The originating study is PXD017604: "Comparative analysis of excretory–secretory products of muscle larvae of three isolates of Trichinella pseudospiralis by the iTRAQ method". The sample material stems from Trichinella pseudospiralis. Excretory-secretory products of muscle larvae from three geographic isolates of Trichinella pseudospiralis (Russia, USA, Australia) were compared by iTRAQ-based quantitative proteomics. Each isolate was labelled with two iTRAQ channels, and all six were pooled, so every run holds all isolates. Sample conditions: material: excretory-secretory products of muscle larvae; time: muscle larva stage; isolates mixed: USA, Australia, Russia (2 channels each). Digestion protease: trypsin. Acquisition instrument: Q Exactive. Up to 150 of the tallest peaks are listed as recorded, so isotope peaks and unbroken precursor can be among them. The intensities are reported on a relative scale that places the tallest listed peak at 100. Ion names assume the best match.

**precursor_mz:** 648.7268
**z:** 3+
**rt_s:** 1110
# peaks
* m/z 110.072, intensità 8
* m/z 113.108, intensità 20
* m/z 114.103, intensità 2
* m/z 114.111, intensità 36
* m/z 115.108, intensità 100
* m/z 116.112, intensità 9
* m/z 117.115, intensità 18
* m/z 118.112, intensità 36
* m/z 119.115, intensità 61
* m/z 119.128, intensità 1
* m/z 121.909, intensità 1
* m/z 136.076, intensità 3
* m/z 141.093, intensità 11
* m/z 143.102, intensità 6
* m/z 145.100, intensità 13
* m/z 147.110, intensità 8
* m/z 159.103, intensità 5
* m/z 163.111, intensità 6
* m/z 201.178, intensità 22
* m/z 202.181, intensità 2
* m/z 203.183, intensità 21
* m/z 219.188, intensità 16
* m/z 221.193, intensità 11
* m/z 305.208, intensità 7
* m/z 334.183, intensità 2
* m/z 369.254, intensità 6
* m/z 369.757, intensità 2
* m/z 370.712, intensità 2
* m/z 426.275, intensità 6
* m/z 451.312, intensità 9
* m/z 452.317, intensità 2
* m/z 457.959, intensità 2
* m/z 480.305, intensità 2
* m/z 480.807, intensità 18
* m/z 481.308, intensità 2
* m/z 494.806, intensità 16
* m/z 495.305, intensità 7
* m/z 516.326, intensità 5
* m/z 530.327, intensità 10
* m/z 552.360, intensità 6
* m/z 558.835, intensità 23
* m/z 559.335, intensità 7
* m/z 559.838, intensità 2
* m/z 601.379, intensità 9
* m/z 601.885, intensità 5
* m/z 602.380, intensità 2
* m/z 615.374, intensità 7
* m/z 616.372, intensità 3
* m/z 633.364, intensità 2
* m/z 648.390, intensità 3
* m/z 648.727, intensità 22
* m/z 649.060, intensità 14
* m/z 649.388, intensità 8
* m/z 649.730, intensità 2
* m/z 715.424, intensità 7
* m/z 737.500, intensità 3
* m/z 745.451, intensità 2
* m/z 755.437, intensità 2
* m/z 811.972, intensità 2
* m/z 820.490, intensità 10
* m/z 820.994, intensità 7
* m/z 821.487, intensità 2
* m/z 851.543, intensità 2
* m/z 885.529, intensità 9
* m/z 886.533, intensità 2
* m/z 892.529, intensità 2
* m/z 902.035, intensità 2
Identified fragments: y1 +K(itraq8) 451.31 | y2 +T 552.36 | y3 +Y 715.42 | y5 +GI 885.53 | b1 +(itraq8)-K(itraq8) 737.50 | b1^2 369.25 | b2 +N 851.54 | b2^2 426.28 | b3^2 +H 494.81 | b4^2 +A 530.33 | b5^2 +G 558.84 | b6^2 +I 615.37 | precursor^3 648.73 | Imm-H 110.07 | Imm-Y 136.08 | tag ion 305.21 | reporter 113.11 | reporter 114.10 | reporter 114.11 | reporter 115.11 | reporter 116.11 | reporter 117.12 | reporter 118.11 | reporter 119.12 | b1^2 iso1 369.76 | y1 iso1 452.32 | b3^2 iso1 495.31 | b5^2 iso1 559.34 | b5^2 iso2 559.84 | precursor^3 iso1 649.06 | y5 iso1 886.53
Shortlist:
  (itraq8)-K(itraq8)NHAGIYTK(itraq8), very strong
Elemental formula: C67[13C]21H146N23[15N]3O22 | Error: -6.9 ppm | Matched intensity: 68% | Cleavages seen: 8 of 8 | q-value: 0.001